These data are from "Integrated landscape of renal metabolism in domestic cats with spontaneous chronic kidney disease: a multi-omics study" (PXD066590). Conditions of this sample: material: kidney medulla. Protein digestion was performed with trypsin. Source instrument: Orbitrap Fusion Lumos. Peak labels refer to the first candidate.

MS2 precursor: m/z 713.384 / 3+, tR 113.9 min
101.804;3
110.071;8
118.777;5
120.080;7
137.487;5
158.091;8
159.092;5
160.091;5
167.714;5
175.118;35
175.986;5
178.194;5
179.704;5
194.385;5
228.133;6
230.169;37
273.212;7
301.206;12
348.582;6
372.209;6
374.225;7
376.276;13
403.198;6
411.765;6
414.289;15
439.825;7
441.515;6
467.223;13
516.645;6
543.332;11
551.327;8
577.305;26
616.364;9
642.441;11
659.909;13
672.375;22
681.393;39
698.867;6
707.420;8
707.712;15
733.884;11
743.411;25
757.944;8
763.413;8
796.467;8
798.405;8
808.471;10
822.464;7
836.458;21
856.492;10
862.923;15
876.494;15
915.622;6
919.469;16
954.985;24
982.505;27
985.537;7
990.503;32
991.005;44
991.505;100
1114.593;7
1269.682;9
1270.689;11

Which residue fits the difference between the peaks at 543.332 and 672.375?
Observed difference: 129.043. Matching residue: glutamate (E). Residue mass: 129.043.

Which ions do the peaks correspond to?
175.12	y1+ +R
467.22	y3+ +YE
577.31	y7++
733.88	y10++ +ALE
798.41	y11++ +E
862.92	y12++ +E
919.47	y13++ +L
301.21	b1+ +(tmt)-A
414.29	b2+ +L
543.33	b3+ +E
672.38	b4+ +E
743.41	b5+ +A
856.49	b6+ +L
985.54	b7+ +E
707.42	b9++ +AK(tmt)
836.46	b11++ +EE
982.51	b13++ +YE
158.09	y1-NH3+
273.21	a1+
707.71	prec-NH3+++
230.17	tag ion

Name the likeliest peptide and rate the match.
(tmt)-ALEEALEAK(tmt)EEYER [almost certain]

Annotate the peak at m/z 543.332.
m/z 543.332 = b3+; the first 3 residues (ALE), charge 1+.